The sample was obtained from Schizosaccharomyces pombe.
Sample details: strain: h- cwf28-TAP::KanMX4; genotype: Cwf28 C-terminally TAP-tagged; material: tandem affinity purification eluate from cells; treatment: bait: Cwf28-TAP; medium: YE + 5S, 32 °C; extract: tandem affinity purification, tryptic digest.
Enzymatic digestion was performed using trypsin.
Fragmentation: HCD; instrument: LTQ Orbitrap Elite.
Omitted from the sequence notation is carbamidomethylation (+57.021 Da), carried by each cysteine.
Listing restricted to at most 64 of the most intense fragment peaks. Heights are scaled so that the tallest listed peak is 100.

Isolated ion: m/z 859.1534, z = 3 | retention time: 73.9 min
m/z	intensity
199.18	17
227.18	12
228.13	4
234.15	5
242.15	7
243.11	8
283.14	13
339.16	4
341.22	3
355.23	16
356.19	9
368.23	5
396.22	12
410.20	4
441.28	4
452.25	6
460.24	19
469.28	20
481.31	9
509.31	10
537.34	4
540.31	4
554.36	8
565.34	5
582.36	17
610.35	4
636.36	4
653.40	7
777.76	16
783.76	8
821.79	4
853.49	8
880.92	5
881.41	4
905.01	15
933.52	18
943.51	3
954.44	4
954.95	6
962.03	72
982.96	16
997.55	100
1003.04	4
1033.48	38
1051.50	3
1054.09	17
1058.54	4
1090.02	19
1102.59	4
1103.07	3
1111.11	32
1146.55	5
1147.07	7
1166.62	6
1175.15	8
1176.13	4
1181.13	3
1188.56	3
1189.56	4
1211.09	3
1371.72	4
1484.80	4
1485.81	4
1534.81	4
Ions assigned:
y2: 234.15
y4: 460.24
y8: 943.51
y9: 1058.54
y16^2+: 905.01
y17^2+: 933.52
y18^2+: 962.03
y19^2+: 997.55
y20^2+: 1054.09
y21^2+: 1111.11
y22^2+: 1175.15
y22^3+: 783.76
b2: 227.18
b3: 355.23
b4: 469.28
b5: 582.36
b6: 653.40
y21-NH3^2+: 1102.59
y22-NH3^2+: 1166.62
b4-NH3: 452.25
b5-NH3: 565.34
a2: 199.18
a4: 441.28
a5: 554.36
internal NL: 228.13
internal LQ: 242.15
internal QN: 243.11
internal AGGP: 283.14
internal NII: 341.22
internal LQN: 356.19
Putative peptide: ILQNLAGGPNIISLLDIVRDPESK, 0.99
PTMs: none | Share of listed intensity explained: 66% | Bond coverage: 11 of 23 | Protein: Casein kinase II subunit alpha (cka1, P40231) | Position in protein: 88-111 | Protein's organism: Schizosaccharomyces pombe | Order taken from the database: P9-L15, I17-D20, P21-E22, S23-K24